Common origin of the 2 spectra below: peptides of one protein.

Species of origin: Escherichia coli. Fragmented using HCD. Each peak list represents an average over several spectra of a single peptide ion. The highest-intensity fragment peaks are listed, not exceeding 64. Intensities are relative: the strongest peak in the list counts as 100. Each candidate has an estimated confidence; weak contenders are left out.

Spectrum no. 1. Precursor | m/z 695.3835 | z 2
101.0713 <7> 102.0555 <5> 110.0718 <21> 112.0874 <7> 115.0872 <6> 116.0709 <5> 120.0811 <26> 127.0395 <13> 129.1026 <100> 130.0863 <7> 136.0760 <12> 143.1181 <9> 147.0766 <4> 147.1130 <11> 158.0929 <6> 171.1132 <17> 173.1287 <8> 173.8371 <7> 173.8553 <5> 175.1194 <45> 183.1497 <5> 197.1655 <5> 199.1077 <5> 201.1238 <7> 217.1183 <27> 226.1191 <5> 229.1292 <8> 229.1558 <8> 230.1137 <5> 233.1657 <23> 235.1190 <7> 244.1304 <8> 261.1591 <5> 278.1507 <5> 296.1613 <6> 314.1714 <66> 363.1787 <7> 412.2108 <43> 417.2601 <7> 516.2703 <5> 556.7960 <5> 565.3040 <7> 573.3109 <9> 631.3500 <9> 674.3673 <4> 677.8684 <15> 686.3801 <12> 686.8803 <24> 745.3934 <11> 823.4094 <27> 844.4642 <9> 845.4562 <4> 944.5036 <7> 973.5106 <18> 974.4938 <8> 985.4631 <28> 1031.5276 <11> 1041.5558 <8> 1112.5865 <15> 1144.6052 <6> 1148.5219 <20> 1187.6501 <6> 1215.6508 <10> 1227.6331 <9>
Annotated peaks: E immonium at 102.0555; R-NH3 immonium at 112.0874; F immonium at 120.0811; y1-NH3 at 158.0929; y1 at 175.1194; y2-NH3 at 229.1292; a2 at 233.1657; b2 at 261.1591; b3 at 417.2601; b9²⁺ at 516.2703; y10-NH3²⁺ at 556.7960; y10²⁺ at 565.3040; y6 at 631.3500; precursor-H2O²⁺ at 686.3801; precursor-NH3²⁺ at 686.8803; y7 at 745.3934; y8 at 844.4642; y8 iso1 at 845.4562; b8 at 944.5036; y9 at 973.5106; b9 at 1031.5276; y10-NH3 at 1112.5865; b10 at 1144.6052; a11 at 1187.6501; b11 at 1215.6508
Possible sequences:
* FIREVNANSLAR (almost certain, 99%)

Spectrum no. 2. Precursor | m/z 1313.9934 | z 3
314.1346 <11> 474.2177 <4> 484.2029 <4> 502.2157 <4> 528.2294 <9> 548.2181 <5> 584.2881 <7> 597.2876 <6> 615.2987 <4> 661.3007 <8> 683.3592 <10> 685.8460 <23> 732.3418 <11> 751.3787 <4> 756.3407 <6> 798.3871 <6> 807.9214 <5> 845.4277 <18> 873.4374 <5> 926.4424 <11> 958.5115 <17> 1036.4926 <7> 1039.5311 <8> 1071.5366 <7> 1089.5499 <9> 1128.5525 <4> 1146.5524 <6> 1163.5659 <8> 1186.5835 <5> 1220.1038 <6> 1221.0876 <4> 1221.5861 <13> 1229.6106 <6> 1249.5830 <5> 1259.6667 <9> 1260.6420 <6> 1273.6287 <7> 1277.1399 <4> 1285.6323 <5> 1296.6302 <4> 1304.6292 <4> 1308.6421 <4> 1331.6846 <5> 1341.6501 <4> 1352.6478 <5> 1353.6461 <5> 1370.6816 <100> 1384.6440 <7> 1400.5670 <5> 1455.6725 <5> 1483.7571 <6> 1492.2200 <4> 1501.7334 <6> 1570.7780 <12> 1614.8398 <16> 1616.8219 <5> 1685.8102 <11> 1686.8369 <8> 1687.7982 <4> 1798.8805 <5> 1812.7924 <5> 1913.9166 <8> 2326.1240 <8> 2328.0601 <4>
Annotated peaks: b3-H2O at 314.1346; int PDTVD at 528.2294; b5 at 548.2181; y5 at 584.2881; b6 at 661.3007; y6 at 683.3592; y12²⁺ at 685.8460; b7 at 732.3418; b15²⁺ at 751.3787; y7 at 798.3871; b16²⁺ at 807.9214; b8 at 845.4277; y8 at 926.4424; b9 at 958.5115; y9 at 1039.5311; b21²⁺ at 1071.5366; b10 at 1089.5499; b11-H2O at 1128.5525; b11 at 1146.5524; y21²⁺ at 1163.5659; y10 at 1186.5835; y22²⁺ at 1220.1038; b12 at 1259.6667; y11 at 1273.6287; y23²⁺ at 1277.1399; b25²⁺ at 1285.6323; y24-H2O²⁺ at 1296.6302; y12-H2O at 1352.6478; y12-NH3 at 1353.6461; y12 at 1370.6816; y13 at 1483.7571; b15 at 1501.7334; y14 at 1570.7780; b16 at 1614.8398; y15 at 1685.8102; y15 iso1 at 1686.8369; y16 at 1798.8805; y17 at 1913.9166; y21 at 2326.1240
Possible sequences:
* GHHTDIAIIMGLAGNLPDTVDIDSIPSFIQDVNTHGR (almost certain, 99%)

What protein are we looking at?
L-serine dehydratase 2 (sdaB, P30744).

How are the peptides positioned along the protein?
GHHTDIAIIMGLAGNLPDTVDIDSIPSFIQDVNTHGR (59-95), FIREVNANSLAR (303-314).

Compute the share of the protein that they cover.
11%, that is 49 of 455 residues.